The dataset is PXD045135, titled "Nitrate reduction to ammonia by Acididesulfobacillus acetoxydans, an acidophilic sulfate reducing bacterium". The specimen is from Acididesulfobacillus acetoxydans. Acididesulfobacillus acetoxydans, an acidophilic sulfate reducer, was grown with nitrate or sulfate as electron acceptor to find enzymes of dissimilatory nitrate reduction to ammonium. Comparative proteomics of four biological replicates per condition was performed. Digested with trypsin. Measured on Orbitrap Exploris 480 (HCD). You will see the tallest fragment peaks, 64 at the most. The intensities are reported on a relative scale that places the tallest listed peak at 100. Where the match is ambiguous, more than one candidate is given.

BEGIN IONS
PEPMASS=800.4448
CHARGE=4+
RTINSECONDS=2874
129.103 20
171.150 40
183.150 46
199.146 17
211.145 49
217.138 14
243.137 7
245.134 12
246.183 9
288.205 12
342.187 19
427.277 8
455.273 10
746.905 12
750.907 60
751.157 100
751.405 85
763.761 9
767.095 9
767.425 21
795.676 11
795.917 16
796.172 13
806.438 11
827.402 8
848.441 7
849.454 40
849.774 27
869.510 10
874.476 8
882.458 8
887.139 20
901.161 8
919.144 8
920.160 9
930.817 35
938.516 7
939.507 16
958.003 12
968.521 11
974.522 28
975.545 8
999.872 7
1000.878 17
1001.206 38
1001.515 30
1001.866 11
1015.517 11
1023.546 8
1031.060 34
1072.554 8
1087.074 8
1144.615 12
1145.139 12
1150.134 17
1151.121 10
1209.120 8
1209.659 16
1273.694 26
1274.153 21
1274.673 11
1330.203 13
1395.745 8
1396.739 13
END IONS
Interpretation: VVPLMIEENILAEAERVAQSHNGPILEVK (0.90)
Modifications: none | Formula: C141H236N38O44S | Theoretical neutral mass: 3197.7118 Da | Precursor error: +11.9 ppm | Share of listed intensity explained: 57% | Cleavages seen: 12 of 28 | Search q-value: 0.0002 | Protein match: Molybdopterin molybdenumtransferase (DEACI_2566, A0A8S0Y3B0) | Species: Acididesulfobacillus acetoxydans | Order not shown by the fragments: N9-I10, A12-E13, A14-H21, N22-E27, V28-K29
Labelled peaks: 129.103 = y1-H2O; 171.150 = a2; 199.146 = b2; 246.183 = y2; 342.187 = PLM internal; 455.273 = PLMI internal; 750.907 = y27^4+; 751.157 = y27^4+ 13C; 751.405 = y27^4+ 13C2; 795.917 = p-H2O^4+; 796.172 = p-NH3^4+; 806.438 = y22^3+; 849.454 = y23^3+; 869.510 = y8; 874.476 = y16^2+; 887.139 = y24^3+; 930.817 = y25^3+; 968.521 = y26^3+; 974.522 = y18^2+; 1000.878 = y27^3+; 1001.206 = y27^3+ 13C; 1031.060 = y19^2+; 1144.615 = y21^2+; 1209.120 = y22^2+; 1274.673 = y12-H2O; 1330.203 = y24^2+; 1395.745 = y25^2+